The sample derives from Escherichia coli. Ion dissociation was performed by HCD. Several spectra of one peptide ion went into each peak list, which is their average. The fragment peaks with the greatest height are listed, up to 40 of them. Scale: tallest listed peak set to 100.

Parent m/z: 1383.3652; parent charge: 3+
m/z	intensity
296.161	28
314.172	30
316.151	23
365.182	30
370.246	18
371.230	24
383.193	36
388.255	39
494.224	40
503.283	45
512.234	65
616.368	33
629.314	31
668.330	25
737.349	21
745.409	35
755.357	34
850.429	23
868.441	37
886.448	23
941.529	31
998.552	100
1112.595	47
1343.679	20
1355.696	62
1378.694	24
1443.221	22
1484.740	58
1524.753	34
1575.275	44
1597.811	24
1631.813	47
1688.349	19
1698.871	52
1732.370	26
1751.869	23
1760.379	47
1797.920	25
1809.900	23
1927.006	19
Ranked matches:
#1 ELASEVGSLLTYEATADLETEKVTIEGWNGPVEIDQIK	99%
Mods: none
Formula: C183H291N43O66
Explained intensity: 87%
Backbone bonds with an ion: 21 of 37
Stretches of unproven order: E1-A3, S4-E5, G7-S8, A14-K22, G27-W28, P31-V32, Q36-K38
Annotation: y3 (388.255) | y4 (503.283) | y5 (616.368) | y6 (745.409) | y8 (941.529) | y9 (998.552) | y10 (1112.595) | y12 (1355.696) | y13 (1484.740) | y14 (1597.811) | y15 (1698.871) | y16 (1797.920) | y25^2 (1378.694) | y26^2 (1443.221) | y27^2 (1524.753) | y28^2 (1575.275) | y29^2 (1631.813) | y30^2 (1688.349) | y32^2 (1760.379) | y33^2 (1809.900) | b3 (314.172) | b6 (629.314) | b9 (886.448) | y3-H2O (370.246) | y3-NH3 (371.230) | y32-NH3^2 (1751.869) | b3-H2O (296.161) | b4-H2O (383.193) | b5-H2O (512.234) | b7-H2O (668.330) | b8-H2O (755.357) | b9-H2O (868.441) | int. SEV (316.151)